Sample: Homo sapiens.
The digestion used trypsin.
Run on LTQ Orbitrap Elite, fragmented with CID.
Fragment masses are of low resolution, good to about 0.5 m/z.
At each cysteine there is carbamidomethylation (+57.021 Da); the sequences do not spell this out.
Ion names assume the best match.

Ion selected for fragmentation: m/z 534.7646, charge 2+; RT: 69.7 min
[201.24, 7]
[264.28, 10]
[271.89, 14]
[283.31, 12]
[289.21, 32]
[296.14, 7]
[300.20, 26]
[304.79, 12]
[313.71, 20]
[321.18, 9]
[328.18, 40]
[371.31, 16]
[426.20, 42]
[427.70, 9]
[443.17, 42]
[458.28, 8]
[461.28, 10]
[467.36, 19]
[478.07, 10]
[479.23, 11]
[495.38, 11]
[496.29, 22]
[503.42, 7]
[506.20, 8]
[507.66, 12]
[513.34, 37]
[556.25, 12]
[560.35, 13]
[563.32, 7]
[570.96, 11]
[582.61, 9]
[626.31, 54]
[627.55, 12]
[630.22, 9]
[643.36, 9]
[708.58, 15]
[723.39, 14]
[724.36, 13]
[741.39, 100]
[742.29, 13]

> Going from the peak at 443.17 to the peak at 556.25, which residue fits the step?
Gap: 113.08 | Match: leucine or isoleucine (L/I) | Residue mass: 113.08

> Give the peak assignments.
y6 741.39; y5 626.31; y3 426.20; b3 443.17; b2 328.18; y4 513.34; y2 289.21; a2 300.20; y5++ 313.71; y6++ 371.31; y6-H2O 723.39; y6 isotope 742.29; b4 556.25; y7++ 427.70; b5 643.36

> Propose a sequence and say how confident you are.
(+27.99)-WLDLSHNR
ID confidence: 90%

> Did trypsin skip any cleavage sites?
Missed cleavages: none.

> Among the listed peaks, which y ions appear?
y2, y3, y4, y5, y6 and y7.

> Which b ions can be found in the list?
b2, b3, b4 and b5.

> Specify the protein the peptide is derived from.
Insulin-like growth factor-binding protein complex acid labile subunit (IGFALS, P35858), residues 270 to 277.